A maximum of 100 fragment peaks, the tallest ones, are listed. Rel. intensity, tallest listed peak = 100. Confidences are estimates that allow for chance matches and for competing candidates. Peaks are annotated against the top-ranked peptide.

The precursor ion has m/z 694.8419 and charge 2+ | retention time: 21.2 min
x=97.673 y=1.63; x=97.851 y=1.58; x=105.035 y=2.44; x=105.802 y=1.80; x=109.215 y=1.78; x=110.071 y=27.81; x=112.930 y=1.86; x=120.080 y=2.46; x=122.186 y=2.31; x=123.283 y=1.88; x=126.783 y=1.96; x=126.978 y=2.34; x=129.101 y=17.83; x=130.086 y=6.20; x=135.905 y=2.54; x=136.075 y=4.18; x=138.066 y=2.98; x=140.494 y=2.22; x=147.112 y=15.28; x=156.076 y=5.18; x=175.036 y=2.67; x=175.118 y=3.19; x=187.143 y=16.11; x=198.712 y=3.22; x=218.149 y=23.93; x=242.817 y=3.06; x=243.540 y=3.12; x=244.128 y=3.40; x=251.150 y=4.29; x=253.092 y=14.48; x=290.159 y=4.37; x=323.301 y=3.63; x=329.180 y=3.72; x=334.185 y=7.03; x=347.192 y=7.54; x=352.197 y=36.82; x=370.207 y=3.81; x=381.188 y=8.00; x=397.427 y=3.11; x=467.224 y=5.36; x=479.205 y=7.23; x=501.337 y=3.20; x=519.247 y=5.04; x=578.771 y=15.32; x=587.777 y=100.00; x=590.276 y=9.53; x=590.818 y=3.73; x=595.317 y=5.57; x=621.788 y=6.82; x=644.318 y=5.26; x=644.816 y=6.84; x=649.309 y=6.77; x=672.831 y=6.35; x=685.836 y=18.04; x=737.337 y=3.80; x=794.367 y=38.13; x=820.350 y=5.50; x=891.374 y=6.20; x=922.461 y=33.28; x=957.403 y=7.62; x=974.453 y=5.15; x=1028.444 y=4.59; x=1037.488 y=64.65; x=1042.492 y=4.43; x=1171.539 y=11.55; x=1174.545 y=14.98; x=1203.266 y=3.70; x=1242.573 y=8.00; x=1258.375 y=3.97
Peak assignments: 147.11 y1 | 218.15 y2 | 347.19 y3 | 590.28 y6 | 737.34 y7 | 794.37 y8 | 922.46 y9 | 1037.49 y10 | 519.25 y10²⁺ | 1174.55 y11 | 587.78 y11²⁺ | 644.32 y12²⁺ | 352.20 b3 | 467.22 b4 | 595.32 b5 | 1042.49 b10 | 1171.54 b11 | 1242.57 b12 | 621.79 b12²⁺ | 129.10 y1-H2O | 130.09 y1-NH3 | 329.18 y3-H2O | 578.77 y11-H2O²⁺ | 334.19 b3-H2O | 187.14 a2 | 685.84 precursor-H2O²⁺ | 244.13 internal DK | 251.15 internal LH | 253.09 internal HD | 381.19 internal HDK | 110.07 Imm-H | 120.08 Imm-F | 644.82 y12²⁺ M+1
Peptide call: TLHDKGFGGEEAK (firm, 99%)
Modified residues: none
Monoisotopic mass: 1387.6732 Da
Precursor error: -2.8 ppm
Bonds covered: 10 of 12
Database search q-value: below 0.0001
Precursor neutral mass: 1387.669 Da
Order not shown by the fragments: G8-E10

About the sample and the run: The sample was taken from Prevotella intermedia ATCC 25611 = DSM 20706. Digestion protease: trypsin. The instrument in this experiment was Orbitrap Fusion Lumos.